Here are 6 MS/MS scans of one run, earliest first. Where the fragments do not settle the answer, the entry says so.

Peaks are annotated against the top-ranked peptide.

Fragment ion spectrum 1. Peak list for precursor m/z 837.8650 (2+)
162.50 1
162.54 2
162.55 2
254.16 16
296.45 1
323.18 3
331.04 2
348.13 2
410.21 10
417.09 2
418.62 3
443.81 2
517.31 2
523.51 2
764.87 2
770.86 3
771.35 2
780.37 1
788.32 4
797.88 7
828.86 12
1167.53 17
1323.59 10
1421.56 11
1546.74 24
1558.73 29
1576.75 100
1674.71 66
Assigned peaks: prec+ (1674.71); y12+ (1167.53); b2+ (254.16); prec-H2O++ (828.86); y14+ (1421.56); b4-H3PO4+ (410.21); y14-H3PO4+ (1323.59); b3-H2O+ (323.18)
Candidates:
- RPSS(ph)PSSNSSVGGYGR: 0.50
- RPS(ph)SPSSNSSVGGYGR: 0.10

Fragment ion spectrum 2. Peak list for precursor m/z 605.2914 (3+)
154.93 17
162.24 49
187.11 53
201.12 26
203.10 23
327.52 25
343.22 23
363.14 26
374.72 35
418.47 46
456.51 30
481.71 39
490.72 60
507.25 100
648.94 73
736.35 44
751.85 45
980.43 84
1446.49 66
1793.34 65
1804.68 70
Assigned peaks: int(PPAGPS) (507.25); y8+ (980.43); y8++ (490.72); y3++ (187.11); y14++ (751.85); y8-H2O++ (481.71)
Candidates:
- DVPPAGPSIPEEDHPEK: 0.60

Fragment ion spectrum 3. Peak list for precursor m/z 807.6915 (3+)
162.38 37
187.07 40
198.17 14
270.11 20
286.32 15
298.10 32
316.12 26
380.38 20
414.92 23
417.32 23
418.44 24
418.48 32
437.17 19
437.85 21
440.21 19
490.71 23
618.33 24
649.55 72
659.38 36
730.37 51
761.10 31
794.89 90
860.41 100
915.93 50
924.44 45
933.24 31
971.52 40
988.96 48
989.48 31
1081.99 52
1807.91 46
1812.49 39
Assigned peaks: y15++ (860.41); y14++ (794.89); y19++ (1081.99); y13++ (730.37); y16-NH3++ (915.93); y17++ (988.96); y16++ (924.44); int(EG) (187.07); b3-H2O+ (298.10); b3+ (316.12)
Candidates:
- EEGEEQMEVTEVVREDEAQGK: 0.90
Modifications: none

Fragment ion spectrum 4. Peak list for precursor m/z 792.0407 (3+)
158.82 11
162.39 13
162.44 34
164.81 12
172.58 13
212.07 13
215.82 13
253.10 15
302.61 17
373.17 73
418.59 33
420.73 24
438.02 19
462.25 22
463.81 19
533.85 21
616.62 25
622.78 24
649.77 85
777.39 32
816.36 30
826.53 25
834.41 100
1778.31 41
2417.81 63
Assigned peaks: b9+ (834.41); y3+ (373.17); y7+ (777.39)
Candidates:
- GSTGSLPHPST(ph)PLEVGAPHVPEQ: 0.30
- GSTGSLPHPS(ph)TPLEVGAPHVPEQ: 0.15
- GSTGS(ph)LPHPSTPLEVGAPHVPEQ: 0.10
- GS(ph)TGSLPHPSTPLEVGAPHVPEQ: 0.05

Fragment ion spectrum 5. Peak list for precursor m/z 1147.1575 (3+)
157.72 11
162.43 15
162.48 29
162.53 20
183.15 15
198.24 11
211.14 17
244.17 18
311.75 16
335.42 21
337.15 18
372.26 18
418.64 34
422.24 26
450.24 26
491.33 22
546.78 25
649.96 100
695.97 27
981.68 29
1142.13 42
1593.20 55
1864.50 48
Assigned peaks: no ion series assigned
Candidates: no confident match

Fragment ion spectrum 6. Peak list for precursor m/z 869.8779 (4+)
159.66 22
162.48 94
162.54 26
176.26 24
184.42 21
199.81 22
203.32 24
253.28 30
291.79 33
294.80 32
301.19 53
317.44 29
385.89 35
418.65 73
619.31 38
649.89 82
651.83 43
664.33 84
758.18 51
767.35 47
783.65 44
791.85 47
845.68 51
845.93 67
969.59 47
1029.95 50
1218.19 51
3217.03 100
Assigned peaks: no ion series assigned
Candidates: unknown

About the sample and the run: Organism: Carassius carassius. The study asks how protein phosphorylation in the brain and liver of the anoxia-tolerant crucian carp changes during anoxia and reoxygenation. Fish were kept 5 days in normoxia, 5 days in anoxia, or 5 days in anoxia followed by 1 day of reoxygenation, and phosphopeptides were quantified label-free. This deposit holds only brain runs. The sample: material: brain; extract: phosphopeptides (TiO2 enrichment). Enzyme: trypsin. MS/MS acquired on Q Exactive.